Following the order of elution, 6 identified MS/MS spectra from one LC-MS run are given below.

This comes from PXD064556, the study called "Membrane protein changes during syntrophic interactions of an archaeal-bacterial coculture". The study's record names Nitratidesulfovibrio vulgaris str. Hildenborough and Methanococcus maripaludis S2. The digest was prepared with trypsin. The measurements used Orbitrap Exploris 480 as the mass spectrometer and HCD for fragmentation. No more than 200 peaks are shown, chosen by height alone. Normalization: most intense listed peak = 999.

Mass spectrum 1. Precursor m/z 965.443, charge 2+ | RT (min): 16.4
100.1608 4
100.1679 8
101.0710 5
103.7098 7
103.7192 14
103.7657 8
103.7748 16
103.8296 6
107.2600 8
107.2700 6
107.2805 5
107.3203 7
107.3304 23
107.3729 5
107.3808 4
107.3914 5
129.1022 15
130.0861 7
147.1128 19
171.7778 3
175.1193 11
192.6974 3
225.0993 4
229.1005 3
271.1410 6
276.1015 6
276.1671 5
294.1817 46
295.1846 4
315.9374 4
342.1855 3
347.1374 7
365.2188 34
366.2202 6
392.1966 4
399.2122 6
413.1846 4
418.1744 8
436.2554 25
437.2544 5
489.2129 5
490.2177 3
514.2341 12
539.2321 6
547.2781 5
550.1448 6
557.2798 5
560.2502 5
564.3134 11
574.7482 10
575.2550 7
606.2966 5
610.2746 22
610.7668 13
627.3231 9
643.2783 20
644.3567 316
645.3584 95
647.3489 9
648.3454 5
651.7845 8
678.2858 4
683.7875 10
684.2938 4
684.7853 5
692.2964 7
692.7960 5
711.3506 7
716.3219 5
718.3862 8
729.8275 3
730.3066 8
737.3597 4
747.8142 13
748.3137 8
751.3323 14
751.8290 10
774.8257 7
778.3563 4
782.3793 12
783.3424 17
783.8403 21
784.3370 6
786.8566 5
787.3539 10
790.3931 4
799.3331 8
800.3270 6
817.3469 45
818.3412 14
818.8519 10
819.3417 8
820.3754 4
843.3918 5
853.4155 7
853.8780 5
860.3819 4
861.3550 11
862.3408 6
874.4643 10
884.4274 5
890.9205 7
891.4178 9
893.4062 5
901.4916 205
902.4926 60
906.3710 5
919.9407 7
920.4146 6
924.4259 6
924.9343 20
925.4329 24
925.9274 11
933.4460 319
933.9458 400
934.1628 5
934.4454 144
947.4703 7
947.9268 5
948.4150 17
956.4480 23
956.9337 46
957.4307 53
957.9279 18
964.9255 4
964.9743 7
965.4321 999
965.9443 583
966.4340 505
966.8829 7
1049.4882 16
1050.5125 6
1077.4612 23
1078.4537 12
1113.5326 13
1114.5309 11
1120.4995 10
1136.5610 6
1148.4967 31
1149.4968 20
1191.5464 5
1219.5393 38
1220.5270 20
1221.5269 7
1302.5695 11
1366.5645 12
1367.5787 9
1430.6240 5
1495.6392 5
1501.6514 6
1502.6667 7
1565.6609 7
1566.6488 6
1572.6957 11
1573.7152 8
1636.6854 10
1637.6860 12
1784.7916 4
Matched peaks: 933.95: parent-CH4SO^2 13C, 933.45: parent-CH4SO^2, 934.45: parent-CH4SO^2 13C2, 957.43: parent-NH3^2 13C, 294.18: y2, 956.93: parent-NH3^2, 817.35: b7, 1219.54: b11, 365.22: y3, 1148.50: b10, 436.26: y4, 956.45: parent-H2O^2, 1077.46: b9, 610.27: b11^2, 783.84: b14^2 13C, 1149.50: b10 13C, 643.28: b5, 147.11: y1, 957.93: parent-NH3^2 13C2, 783.34: b14^2, 129.10: y1-H2O, 1113.53: y10, 747.81: b13^2, 782.38: y7, 1366.56: b12, 1637.69: b15 13C, 514.23: b4, 1572.70: b15-CH4SO, 1302.57: b12-CH4SO, 564.31: y5, 1114.53: y10 13C, 683.79: b12^2, 574.75: b10^2, 1120.50: a10, 1636.69: b15, 647.35: y6-CH4SO, 1367.58: b12 13C, 748.31: b13^2 13C, 730.31: b6, 718.39: y7-CH4SO, 418.17: AAM(ox)Q internal, 799.33: b7-H2O, 711.35: y6, 853.42: y8, 575.26: b10^2 13C, 347.14: AM(ox)Q internal, 130.09: y1-NH3, 1565.66: b14, 774.83: b14-NH3^2, 399.21: b3, 784.34: b14^2 13C2, 539.23: b9^2, 271.14: QAA internal, 366.22: y3 13C, 1430.62: b13-CH4SO, 557.28: y10^2, 547.28: y5-NH3, 437.25: y4 13C, 101.07: imm. Q, 684.29: b12^2 13C, 295.18: y2 13C, 225.10: b2-H2O
Candidate sequences:
  NQRDESSPYAAM(ox)QAAFK (confidence 99%)
Share of listed intensity explained: 33%
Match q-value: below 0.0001

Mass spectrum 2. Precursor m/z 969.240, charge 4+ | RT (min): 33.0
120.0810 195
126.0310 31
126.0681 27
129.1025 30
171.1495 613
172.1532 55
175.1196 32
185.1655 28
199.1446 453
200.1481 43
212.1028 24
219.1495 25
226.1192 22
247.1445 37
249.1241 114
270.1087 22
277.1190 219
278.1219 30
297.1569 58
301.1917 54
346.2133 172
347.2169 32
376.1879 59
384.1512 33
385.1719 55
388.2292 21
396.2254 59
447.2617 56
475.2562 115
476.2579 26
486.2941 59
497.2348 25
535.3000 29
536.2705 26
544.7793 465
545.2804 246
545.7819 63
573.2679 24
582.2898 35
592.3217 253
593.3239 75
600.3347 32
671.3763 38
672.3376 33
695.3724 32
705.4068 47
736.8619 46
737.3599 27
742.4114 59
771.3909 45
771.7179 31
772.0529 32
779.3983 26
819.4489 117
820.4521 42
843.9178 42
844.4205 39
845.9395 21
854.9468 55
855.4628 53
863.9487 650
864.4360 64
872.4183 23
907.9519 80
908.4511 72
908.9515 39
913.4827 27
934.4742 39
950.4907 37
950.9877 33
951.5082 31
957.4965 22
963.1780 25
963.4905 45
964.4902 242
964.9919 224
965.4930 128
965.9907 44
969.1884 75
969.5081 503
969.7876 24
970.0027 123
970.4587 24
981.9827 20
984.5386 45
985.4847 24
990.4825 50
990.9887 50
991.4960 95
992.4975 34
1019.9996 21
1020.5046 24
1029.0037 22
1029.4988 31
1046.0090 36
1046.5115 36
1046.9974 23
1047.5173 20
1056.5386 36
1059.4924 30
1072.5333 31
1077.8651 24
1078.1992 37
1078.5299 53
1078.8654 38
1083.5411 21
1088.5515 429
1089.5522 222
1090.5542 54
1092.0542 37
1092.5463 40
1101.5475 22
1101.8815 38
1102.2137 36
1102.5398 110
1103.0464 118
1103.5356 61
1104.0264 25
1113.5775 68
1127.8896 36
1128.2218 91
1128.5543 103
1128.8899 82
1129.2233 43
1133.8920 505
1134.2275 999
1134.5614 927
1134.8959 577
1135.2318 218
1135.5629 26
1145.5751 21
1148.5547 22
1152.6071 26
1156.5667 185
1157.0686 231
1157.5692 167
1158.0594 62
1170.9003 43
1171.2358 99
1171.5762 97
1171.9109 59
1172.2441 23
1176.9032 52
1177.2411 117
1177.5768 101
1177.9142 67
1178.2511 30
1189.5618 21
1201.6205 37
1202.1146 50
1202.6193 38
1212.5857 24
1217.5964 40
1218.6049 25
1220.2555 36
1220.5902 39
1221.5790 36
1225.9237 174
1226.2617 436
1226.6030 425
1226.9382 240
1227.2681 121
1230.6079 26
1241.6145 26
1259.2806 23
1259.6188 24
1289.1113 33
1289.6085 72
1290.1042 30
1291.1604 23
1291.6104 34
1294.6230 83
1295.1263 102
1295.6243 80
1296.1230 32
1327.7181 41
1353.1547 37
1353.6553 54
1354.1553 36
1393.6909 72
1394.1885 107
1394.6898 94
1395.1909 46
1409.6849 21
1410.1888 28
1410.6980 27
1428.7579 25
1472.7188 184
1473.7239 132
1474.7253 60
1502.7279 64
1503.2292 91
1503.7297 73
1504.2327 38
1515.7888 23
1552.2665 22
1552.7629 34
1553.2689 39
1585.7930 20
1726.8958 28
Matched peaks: 1134.23: y32^3 13C, 1134.56: y32^3 13C2, 171.15: a2, 1134.90: y32^3 13C3, 1133.89: y32^3, 544.78: y10^2, 199.14: b2, 1226.26: y34^3 13C, 1088.55: y10, 1226.60: y34^3 13C2, 592.32: y5, 545.28: y10^2 13C, 1226.94: y34^3 13C3, 1089.55: y10 13C, 277.12: FE internal, 120.08: imm. F, 1472.72: y14, 1225.92: y34^3, 346.21: b3, 1473.72: y14 13C, 819.45: y7, 1177.24: y33^3 13C, 475.26: b4, 249.12: FE-CO internal, 1102.54: y31^3 13C3, 1394.19: b26^2 13C, 1177.58: y33^3 13C2, 991.50: y9, 1394.69: b26^2 13C2, 1503.23: y27^2 13C, 593.32: y5 13C, 1503.73: y27^2 13C2, 1393.69: b26^2, 1289.61: y23^2 13C, 1177.91: y33^3 13C3, 1502.73: y27^2, 545.78: y10^2 13C2, 1474.73: y14 13C2, 376.19: VFE internal, 396.23: PAGAV internal, 297.16: PAGA internal, 447.26: a4, 172.15: a2 13C, 385.17: PSAE internal, 1353.66: y24^2 13C, 1090.55: y10 13C2, 1078.53: y30^3 13C2, 1176.90: y33^3, 1202.11: b22^2 13C, 990.48: y18^2, 990.99: y18^2 13C, 705.41: y6, 736.86: y14^2, 1395.19: b26^2 13C3, 200.15: b2 13C, 820.45: y7 13C, 1217.60: y11, 1553.27: y28^2 13C2, 934.47: y8, 1202.62: b22^2 13C2, 1504.23: y27^2 13C3, 1078.87: y30^3 13C3, 1101.88: y31^3 13C, 1078.20: y30^3 13C, 1353.15: y24^2, 247.14: VF internal, 1201.62: b22^2, 1056.54: b11, 1102.21: y31^3 13C2, 1354.16: y24^2 13C2, 992.50: y9 13C, 1552.76: y28^2 13C, 384.15: PGDN internal, 1289.11: y23^2, 347.22: b3 13C, 175.12: y1, 1072.53: b20-NH3^2, 278.12: FE internal 13C, 1290.10: y23^2 13C2, 535.30: y4, 737.36: y14^2 13C, 476.26: b4 13C, 536.27: y10-NH3^2, 1241.61: b23-NH3^2, 219.15: VF-CO internal, 497.23: PGDNI internal, 1218.60: y11 13C, 1077.87: y30^3, 226.12: PAG internal, 1552.27: y28^2, 270.11: PGD internal, 1101.55: y31^3, 388.23: y3, 981.98: y18-NH3^2, 1585.79: y15
Candidate sequences:
  VVFEPAGAVGEIKTVEMHHEQLPSAEPGDNIGFNVR (confidence 99%)
Share of listed intensity explained: 64%
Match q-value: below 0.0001
Likely also present: IVPNSTTLEEIAANPEIK, charge 2, m/z 970.03; its peaks: 486.29: y4, 600.33: y5, 671.38: y6, 742.41: y7, 984.54: y9, 1113.58: y10, 1327.72: y12, 1428.76: y13, 1515.79: y14, 1726.90: y16

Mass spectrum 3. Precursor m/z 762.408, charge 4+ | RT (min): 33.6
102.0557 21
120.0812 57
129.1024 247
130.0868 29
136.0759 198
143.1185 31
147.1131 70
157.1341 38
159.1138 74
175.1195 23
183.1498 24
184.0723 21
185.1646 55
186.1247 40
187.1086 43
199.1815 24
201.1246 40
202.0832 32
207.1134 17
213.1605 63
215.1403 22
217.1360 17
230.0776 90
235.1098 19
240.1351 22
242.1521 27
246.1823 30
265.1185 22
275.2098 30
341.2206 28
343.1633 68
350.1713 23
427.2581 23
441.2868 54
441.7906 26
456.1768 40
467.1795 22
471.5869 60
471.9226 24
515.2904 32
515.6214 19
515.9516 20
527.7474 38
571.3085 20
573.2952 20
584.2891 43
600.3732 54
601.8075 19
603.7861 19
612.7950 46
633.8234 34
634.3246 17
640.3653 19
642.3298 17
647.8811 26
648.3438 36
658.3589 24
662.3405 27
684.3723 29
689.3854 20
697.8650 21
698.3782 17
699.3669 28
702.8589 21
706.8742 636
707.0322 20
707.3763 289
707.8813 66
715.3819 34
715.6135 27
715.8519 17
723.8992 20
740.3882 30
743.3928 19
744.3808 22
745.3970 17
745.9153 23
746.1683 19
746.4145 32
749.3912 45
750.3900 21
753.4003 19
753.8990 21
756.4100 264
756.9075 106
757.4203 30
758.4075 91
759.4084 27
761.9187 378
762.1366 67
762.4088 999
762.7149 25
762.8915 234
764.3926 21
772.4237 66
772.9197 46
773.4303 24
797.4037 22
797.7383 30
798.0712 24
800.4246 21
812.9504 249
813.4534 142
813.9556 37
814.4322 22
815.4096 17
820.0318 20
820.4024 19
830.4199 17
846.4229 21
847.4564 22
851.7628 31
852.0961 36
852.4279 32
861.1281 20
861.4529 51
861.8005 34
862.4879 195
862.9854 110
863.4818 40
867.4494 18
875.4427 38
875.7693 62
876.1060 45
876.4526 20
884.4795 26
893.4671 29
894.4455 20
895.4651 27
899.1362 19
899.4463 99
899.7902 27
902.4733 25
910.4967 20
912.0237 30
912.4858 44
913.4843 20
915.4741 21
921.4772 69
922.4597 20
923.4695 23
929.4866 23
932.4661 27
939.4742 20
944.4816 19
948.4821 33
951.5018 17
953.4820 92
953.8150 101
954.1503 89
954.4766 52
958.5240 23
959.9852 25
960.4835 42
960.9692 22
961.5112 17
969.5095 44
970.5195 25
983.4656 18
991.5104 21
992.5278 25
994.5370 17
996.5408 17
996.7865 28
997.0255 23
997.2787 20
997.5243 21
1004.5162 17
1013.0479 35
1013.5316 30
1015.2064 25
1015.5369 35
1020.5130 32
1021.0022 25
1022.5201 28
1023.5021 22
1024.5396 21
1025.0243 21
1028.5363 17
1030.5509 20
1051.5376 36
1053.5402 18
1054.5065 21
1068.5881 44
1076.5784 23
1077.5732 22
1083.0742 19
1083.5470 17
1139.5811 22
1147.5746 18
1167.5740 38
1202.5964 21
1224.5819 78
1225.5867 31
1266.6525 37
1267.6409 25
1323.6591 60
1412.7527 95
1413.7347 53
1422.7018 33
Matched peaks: 762.41: parent^4, 706.87: y13^2, 707.38: y13^2 13C, 756.41: y14^2, 812.95: y15^2, 129.10: y1-H2O, 136.08: imm. Y, 862.49: y16^2, 813.45: y15^2 13C, 862.99: y16^2 13C, 756.91: y14^2 13C, 1412.75: y13, 758.41: b8, 1224.58: b12, 159.11: VS-CO internal, 147.11: y1, 921.48: b9, 707.88: y13^2 13C2, 213.16: VL internal, 1323.66: b13, 471.59: y13^3, 185.16: VL-CO internal, 612.80: b12^2, 187.11: VS internal, 186.12: b2, 863.48: y16^2 13C2, 813.96: y15^2 13C2, 1013.05: y19^2, 1422.70: b14, 1225.59: b12 13C, 740.39: b8-H2O, 912.02: y17^2, 246.18: y2, 130.09: y1-NH3, 1022.52: b10, 759.41: b8 13C, 884.48: y8-NH3, 658.36: y12^2, 471.92: y13^3 13C, 427.26: DVVL internal, 958.52: y9, 467.18: YTSD internal, 265.12: YT internal, 702.86: b14-H2O^2, 697.87: y13-H2O^2, 102.06: imm. E, 1202.60: y11, 603.79: b12-H2O^2, 601.81: y11^2, 1004.52: b10-H2O
Candidate sequences:
  GKVSESGIYTSDVVLVPLEDGDRAEALVK (confidence 90%)
Share of listed intensity explained: 50%
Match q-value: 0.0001

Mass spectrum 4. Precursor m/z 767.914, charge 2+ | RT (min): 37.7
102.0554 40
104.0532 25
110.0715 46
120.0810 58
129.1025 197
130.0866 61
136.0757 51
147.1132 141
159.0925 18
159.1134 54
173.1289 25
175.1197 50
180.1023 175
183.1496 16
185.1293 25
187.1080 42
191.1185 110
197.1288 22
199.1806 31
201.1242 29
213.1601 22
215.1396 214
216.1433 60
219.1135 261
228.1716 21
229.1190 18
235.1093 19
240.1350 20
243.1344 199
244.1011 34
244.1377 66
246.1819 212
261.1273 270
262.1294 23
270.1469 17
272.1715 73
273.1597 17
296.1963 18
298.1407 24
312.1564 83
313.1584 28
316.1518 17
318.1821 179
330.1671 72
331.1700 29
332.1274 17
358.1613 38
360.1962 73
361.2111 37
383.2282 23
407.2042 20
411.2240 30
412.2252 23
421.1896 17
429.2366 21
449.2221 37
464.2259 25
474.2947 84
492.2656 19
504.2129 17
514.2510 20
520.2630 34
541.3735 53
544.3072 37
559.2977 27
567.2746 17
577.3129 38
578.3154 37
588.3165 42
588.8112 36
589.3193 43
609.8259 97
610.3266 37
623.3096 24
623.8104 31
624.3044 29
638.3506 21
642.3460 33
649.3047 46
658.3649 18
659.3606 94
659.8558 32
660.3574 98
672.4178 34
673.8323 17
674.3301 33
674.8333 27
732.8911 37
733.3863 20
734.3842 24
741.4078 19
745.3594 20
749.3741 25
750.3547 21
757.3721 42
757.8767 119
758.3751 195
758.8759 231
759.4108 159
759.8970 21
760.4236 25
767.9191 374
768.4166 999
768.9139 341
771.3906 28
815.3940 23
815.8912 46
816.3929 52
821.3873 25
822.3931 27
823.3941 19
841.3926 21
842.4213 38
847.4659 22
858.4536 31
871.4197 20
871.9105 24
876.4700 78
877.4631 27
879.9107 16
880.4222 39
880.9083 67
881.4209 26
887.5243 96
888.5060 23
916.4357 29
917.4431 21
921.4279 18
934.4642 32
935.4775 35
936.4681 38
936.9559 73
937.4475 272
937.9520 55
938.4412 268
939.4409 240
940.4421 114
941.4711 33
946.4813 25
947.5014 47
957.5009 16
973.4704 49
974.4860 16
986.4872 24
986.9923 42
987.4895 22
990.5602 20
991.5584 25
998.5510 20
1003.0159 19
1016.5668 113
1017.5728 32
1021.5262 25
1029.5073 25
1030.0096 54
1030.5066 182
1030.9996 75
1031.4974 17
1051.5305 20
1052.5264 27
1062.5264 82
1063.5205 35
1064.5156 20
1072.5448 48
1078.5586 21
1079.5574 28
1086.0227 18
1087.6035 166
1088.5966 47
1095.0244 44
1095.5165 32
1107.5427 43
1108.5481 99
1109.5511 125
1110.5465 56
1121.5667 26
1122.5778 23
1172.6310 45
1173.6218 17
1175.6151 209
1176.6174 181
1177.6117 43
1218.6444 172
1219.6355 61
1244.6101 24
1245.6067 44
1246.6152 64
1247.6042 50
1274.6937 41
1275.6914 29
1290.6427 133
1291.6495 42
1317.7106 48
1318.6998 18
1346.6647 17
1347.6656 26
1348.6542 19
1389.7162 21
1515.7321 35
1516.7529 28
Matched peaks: 261.13: b2, 1175.62: y11, 129.10: y1-H2O, 1176.62: y11 13C, 147.11: y1, 360.20: b3, 130.09: y1-NH3, 120.08: imm. F, 541.37: y5, 1177.61: y11 13C2, 588.32: y11^2, 1274.69: y12, 672.42: y6, 1275.69: y12 13C, 1079.56: y10 13C, 104.05: imm. M, 262.13: b2 13C, 197.13: b2-CH4SO, 1078.56: y10, 296.20: b3-CH4SO
Candidate sequences:
  IM(ox)VPGSFDMPLAIK (confidence 90%)
Share of listed intensity explained: 12%
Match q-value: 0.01
Likely also present: IESVLEDPATHGIPSWMFNR, charge 3, m/z 767.05; its peaks: 175.12: y1, 243.13: b2, 330.17: b3, 429.24: b4, 567.27: y4, 1107.54: y9, 1244.61: y10

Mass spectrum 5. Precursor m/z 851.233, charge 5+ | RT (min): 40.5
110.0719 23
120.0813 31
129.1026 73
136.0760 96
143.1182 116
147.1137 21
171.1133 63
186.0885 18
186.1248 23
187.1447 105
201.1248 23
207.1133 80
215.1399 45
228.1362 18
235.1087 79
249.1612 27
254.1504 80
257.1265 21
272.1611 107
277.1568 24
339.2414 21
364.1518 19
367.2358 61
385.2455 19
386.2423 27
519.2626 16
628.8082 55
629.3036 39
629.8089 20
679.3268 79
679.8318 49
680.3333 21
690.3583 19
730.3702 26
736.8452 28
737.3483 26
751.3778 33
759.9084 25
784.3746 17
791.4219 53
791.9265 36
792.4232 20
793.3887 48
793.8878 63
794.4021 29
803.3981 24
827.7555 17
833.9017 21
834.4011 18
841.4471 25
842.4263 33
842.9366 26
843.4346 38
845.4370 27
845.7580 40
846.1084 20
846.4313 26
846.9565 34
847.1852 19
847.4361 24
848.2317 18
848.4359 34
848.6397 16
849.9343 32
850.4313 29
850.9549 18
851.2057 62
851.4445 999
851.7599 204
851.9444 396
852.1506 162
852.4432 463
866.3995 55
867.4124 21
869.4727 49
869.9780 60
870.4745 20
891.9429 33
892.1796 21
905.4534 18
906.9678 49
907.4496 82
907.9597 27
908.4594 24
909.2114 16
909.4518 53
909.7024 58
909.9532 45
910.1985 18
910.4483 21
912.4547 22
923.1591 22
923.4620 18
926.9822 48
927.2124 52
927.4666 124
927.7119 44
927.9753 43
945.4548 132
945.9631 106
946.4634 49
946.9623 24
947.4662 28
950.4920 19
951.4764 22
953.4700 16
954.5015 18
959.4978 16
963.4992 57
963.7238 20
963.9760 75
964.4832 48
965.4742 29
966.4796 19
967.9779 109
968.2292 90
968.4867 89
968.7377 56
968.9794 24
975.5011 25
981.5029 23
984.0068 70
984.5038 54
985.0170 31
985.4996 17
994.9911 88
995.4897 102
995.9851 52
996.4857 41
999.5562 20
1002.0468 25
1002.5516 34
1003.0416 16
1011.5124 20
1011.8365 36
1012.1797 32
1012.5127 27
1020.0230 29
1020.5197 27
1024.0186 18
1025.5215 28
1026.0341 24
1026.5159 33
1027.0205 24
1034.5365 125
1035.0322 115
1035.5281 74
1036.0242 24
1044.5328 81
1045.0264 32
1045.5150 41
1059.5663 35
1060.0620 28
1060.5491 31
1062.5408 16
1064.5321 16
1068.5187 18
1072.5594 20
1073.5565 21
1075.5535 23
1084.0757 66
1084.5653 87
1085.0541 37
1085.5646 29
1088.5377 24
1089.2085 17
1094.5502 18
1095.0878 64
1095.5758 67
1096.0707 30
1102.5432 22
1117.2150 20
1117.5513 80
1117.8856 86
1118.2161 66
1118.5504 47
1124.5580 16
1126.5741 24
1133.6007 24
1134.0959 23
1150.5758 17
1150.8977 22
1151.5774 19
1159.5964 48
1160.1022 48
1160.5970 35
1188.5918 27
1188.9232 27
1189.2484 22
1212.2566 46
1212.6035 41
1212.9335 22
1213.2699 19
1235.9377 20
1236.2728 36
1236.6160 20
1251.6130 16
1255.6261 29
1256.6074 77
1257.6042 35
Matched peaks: 143.12: a2, 272.16: b3, 136.08: imm. Y, 1044.53: y28^3, 254.15: b3-H2O, 679.33: y13^2, 1256.61: y12, 171.11: b2, 793.89: y15^2 13C, 367.24: b4-H2O, 963.50: y18^2, 866.40: y8, 628.81: y12^2, 679.83: y13^2 13C, 793.39: y15^2, 1236.27: b34^3 13C, 1257.60: y12 13C, 751.38: y7, 120.08: imm. F, 1020.02: y19^2, 965.47: y9, 736.85: y14^2, 1020.52: y19^2 13C, 737.35: y14^2 13C, 110.07: imm. H, 1102.54: y10, 680.33: y13^2 13C2, 257.13: AAN internal, 1236.62: b34^3 13C2, 1117.22: y30^3, 1235.94: b34^3, 1011.51: y27^3, 385.25: b4, 966.48: y9 13C, 954.50: y18-H2O^2, 784.37: y15-H2O^2
Candidate sequences:
  GITIYAANVSMVHEYSGKEYLINLIDTPGHVDFGGDVTR (confidence 90%)
Share of listed intensity explained: 16%
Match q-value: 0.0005

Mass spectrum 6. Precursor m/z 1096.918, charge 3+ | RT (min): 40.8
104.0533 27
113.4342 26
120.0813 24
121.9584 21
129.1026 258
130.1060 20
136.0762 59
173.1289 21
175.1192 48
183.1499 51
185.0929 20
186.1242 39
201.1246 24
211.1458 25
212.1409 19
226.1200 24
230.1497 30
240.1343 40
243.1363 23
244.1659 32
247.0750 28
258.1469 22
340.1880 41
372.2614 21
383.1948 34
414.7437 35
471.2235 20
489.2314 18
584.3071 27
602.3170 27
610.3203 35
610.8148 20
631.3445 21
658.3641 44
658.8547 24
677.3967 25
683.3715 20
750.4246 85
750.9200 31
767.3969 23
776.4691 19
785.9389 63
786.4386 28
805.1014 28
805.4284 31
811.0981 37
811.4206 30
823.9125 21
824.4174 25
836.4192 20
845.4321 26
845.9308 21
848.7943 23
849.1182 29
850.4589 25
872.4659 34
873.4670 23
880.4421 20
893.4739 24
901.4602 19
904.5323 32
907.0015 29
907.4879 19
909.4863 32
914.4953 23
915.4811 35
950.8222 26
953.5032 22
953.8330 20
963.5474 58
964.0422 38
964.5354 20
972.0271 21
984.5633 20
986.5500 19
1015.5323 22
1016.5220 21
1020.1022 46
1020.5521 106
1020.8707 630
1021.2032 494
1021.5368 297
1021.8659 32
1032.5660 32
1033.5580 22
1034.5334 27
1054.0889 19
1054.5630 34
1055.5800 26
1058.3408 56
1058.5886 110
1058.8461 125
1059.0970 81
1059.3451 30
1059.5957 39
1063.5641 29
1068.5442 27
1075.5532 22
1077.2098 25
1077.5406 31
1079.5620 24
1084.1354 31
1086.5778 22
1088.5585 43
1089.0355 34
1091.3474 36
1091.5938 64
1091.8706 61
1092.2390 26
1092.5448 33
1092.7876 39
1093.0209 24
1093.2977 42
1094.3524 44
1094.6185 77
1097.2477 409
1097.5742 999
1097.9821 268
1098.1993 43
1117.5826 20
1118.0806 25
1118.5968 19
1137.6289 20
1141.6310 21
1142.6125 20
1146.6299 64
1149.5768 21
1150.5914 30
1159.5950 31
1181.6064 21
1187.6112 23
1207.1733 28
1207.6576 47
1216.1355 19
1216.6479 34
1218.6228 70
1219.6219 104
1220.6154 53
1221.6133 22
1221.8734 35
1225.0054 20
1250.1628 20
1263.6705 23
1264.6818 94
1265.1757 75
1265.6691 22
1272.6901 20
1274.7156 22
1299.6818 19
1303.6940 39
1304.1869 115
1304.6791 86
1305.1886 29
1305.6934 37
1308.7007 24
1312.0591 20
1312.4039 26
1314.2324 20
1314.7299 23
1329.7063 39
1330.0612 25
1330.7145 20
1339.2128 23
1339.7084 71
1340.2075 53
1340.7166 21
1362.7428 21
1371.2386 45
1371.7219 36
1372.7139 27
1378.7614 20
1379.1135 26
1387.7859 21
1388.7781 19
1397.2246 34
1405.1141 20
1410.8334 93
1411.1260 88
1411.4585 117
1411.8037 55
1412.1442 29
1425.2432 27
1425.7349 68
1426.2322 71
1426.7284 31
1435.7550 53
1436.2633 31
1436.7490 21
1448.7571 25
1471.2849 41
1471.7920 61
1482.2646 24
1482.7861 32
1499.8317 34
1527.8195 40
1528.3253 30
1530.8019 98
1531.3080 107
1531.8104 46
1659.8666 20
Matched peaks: 1304.19: y23^2 13C, 1304.68: y23^2 13C2, 1426.23: y26^2 13C2, 1425.73: y26^2 13C, 175.12: y1, 658.36: y12^2, 1303.69: y23^2, 414.74: y7^2, 909.49: b9-H2O, 1426.73: y26^2 13C3, 230.15: b2, 1305.19: y23^2 13C3, 1425.24: y26^2, 1055.58: b10, 824.42: y15^2 13C, 1118.08: y20^2 13C, 120.08: imm. F, 1079.56: b20^2, 1339.21: y24^2, 823.91: y15^2, 1181.61: y21^2, 683.37: b7, 1117.58: y20^2, 1137.63: b11-NH3, 212.14: b2-H2O
Candidate sequences:
  TKPIGDAPFKVIFLDESDALTSDAQNALRR (confidence 90%)
Share of listed intensity explained: 9%
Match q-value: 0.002